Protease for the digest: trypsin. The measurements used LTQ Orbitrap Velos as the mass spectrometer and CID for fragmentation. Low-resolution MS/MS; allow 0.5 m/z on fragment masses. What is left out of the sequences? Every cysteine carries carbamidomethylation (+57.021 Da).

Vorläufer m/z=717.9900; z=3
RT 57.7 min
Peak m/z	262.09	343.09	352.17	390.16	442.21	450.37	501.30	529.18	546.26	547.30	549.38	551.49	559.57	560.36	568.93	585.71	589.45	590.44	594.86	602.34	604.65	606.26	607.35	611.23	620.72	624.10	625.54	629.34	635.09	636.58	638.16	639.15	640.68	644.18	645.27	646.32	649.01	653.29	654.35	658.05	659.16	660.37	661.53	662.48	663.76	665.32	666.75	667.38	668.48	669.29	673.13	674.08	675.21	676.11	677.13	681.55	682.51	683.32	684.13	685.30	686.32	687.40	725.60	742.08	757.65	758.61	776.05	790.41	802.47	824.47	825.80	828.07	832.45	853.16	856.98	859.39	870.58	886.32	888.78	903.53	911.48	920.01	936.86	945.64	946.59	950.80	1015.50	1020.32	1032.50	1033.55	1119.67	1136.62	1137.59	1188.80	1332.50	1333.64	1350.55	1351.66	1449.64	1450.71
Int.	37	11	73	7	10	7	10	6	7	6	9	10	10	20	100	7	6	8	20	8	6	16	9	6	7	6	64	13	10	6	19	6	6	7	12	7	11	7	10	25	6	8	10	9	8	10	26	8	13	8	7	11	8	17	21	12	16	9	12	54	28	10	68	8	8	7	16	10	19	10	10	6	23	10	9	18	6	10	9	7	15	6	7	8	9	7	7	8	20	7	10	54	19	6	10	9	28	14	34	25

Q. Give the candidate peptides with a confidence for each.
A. YVYNYEAESSSGVPGTADSR
Probability: 99%

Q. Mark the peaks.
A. y2 +SR = 262.09, y5 +TAD = 549.38, y6 +G = 606.26, y9 +GVP = 859.39, y13++ = 625.54, y18++ = 945.64, b6 = 832.45, b7 +A = 903.53, b8 +E = 1032.50, b12 = 1350.55, b12++ = 676.11, b16++ = 853.16, b7-NH3 = 886.32, b10-H2O++ = 594.86, b12-H2O = 1332.50, b12-H2O++ = 666.75, y7++ or b5++ = 352.17, b5-H2O or y7-H2O = 685.30, y15++ or b13++ = 725.60, y8 or b15++ = 802.47, y15 or b13 = 1449.64, b12-H2O M+1 = 1333.64, b12 M+1 = 1351.66